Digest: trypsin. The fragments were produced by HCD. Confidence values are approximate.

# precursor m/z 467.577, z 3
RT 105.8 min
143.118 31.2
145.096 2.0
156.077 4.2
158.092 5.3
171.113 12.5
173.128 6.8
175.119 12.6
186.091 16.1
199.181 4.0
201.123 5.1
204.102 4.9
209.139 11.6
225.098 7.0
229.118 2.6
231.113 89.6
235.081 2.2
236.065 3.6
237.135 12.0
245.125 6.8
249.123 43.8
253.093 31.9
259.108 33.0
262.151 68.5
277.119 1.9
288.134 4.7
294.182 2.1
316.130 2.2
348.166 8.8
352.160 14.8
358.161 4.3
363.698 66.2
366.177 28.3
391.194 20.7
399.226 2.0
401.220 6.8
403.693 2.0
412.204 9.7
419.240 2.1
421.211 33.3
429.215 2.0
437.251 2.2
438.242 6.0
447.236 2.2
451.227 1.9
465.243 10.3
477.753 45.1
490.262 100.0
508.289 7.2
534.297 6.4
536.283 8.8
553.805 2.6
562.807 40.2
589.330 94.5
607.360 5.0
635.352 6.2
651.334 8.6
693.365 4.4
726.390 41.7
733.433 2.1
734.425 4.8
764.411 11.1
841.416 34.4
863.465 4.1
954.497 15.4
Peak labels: 490.262 y4 | 589.330 y5 | 262.151 y2 | 363.698 y6++ | 477.753 y8++ | 249.123 a2 | 726.390 y6 | 562.807 y10++ | 841.416 y7 | 421.211 y7++ | 259.108 b2-H2O | 253.093 int. DH | 143.118 int. GL-CO | 366.177 int. LDH | 391.194 y3 | 954.497 y8 | 352.160 int. DHV | 175.119 y1 | 171.113 int. GL | 237.135 int. HV | 209.139 int. HV-CO | 465.243 int. LDHV | 412.204 y7-H2O++ | 225.098 int. DH-CO | 245.125 y2-NH3 | 534.297 y9++ | 158.092 y1-NH3 | 201.123 int. LD-CO | 229.118 int. LD | 553.805 y10-H2O++ | 316.130 b3-H2O | 429.215 b4-H2O | 399.226 int. GLLD | 451.227 int. DHVV | 277.119 b2
Matches: {"EFGLLDHVVESR": "likely, 70%", "EFGLIDHVVESR": "long shot, 25%"}
Precursor neutral mass: 1399.709 Da